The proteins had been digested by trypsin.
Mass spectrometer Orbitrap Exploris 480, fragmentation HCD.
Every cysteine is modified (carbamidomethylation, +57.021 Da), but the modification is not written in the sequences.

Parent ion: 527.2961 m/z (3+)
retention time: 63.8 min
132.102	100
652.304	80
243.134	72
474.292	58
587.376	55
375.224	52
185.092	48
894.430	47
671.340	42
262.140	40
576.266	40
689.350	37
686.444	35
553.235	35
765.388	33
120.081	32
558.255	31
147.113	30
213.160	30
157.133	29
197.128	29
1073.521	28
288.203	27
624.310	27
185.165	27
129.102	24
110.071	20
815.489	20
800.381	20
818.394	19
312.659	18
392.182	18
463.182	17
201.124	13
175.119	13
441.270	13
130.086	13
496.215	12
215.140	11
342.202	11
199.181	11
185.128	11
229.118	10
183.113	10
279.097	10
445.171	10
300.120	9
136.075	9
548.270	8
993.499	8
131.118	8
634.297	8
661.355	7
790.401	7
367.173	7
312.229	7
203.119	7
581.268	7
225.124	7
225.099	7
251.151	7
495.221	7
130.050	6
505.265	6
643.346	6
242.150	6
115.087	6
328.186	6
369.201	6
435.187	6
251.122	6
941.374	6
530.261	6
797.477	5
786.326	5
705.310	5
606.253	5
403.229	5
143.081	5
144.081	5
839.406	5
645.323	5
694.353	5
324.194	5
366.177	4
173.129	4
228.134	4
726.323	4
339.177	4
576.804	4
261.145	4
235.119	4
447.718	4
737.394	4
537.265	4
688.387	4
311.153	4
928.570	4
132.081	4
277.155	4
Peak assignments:
110.071  H immonium
115.087  a(2)
129.102  y(1)-H2O
130.086  y(1)-NH3
143.081  b(2)
147.113  y(1)
262.140  y(2)
312.229  int. VLV
324.194  int. VLE-H2O
328.186  int. VLD
339.177  a(4)
342.202  int. VLE
367.173  b(4)
375.224  y(3)
441.270  int. VLEV
447.718  b(9)++
474.292  y(4)
496.215  b(5)
553.235  b(6)
587.376  y(5)
624.310  a(7)
634.297  b(7)-H2O
652.304  b(7)
686.444  y(6)
737.394  a(8)
765.388  b(8)
797.477  y(7)-H2O
815.489  y(7)
894.430  b(9)
928.570  y(8)
993.499  b(10)
Ranking:
#1 AASHEGVLEVLVLDK (confidence 99%)
Molecular formula: C70H118N18O23
Precursor mass error: +3.0 ppm
Matched intensity: 41%
Cleavage: one end was not made by the enzyme